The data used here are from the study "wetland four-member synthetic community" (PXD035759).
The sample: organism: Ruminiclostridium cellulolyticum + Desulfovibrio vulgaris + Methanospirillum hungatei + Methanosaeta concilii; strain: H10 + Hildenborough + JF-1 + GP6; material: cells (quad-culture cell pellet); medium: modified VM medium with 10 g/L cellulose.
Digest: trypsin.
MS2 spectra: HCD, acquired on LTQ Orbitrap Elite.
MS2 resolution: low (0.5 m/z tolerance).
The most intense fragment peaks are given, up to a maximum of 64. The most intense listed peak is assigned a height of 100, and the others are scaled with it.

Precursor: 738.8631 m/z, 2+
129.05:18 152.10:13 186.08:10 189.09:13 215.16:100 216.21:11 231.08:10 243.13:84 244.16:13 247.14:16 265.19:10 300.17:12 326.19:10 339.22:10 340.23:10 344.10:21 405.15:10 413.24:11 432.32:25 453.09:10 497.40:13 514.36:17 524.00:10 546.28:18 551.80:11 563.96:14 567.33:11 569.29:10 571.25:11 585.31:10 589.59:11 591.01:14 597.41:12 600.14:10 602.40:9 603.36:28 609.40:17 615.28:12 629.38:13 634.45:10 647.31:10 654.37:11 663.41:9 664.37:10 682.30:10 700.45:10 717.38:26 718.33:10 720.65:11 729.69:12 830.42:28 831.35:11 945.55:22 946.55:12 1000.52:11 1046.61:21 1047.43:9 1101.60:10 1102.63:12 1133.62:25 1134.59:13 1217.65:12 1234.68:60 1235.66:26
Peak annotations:
* 247.14 = y_2 +ID
* 432.32 = y_4 +GK
* 546.28 = y_5 +N
* 603.36 = y_6 +G
* 717.38 = y_7 +N
* 830.42 = y_8 +L
* 945.55 = y_9 +D
* 1046.61 = y_10 +T
* 524.00 = y_10(2+)
* 1133.62 = y_11 +S
* 567.33 = y_11(2+)
* 1234.68 = y_12 +T
* 243.13 = b_2 +IE
* 344.10 = b_3 +T
* 647.31 = b_6 +STD
* 1102.63 = b_11
* 585.31 = y_6-18
* 1217.65 = y_12-17
* 326.19 = b_3-18
* 413.24 = b_4-18
* 514.36 = b_5-18
* 629.38 = b_6-18
* 215.16 = a_2
* 718.33 = y_7 M+1
* 831.35 = y_8 M+1
* 946.55 = y_9 M+1
* 1047.43 = y_10 M+1
* 1134.59 = y_11 M+1
* 1235.66 = y_12 M+1
Putative IDs: {"IETSTDLNGNGKID": "high"}
PTMs: none | Elemental formula: C60H101N17O26 | Calculated mass: 1475.7104 Da | Error: +0.9 ppm | Intensity explained: 63% | Backbone bonds with an ion: 11 of 13 | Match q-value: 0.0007 | Protein: Kelch repeat-containing protein (Ccel_1097, B8HZV6) | Protein positions: 605-618 | Protein's organism: Ruminiclostridium cellulolyticum | Measured neutral mass: 1475.712 Da